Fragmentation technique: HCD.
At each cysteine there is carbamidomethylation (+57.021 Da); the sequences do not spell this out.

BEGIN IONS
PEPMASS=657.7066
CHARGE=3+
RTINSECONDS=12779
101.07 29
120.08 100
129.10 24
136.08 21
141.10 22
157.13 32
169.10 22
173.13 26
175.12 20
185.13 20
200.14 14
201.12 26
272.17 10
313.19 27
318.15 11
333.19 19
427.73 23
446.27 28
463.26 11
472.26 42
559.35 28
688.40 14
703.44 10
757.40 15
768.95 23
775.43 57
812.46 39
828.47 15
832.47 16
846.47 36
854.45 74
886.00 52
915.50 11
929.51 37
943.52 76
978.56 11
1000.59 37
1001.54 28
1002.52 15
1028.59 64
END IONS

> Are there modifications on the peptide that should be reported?
No.

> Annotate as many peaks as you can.
- 446.27: y5
- 559.35: y6 +L
- 688.40: y7 +E
- 775.43: y8 +S
- 846.47: y9 +A
- 943.52: y10 +P
- 768.95: y16++
- 812.46: y17++ +S
- 886.00: y18++ +F
- 201.12: b2 +LS
- 832.47: b8
- 929.51: b9 +P
- 1028.59: b10 +V
- 757.40: y8-H2O
- 173.13: a2
- 1000.59: a10
- 141.10: AP-CO internal
- 157.13: LA-CO internal
- 169.10: AP internal
- 185.13: LA internal
- 120.08: imm. F

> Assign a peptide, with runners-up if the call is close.
1. LSFSGLRAPVPASELLASGV, very likely

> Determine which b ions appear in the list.
b2, b8, b9 and b10.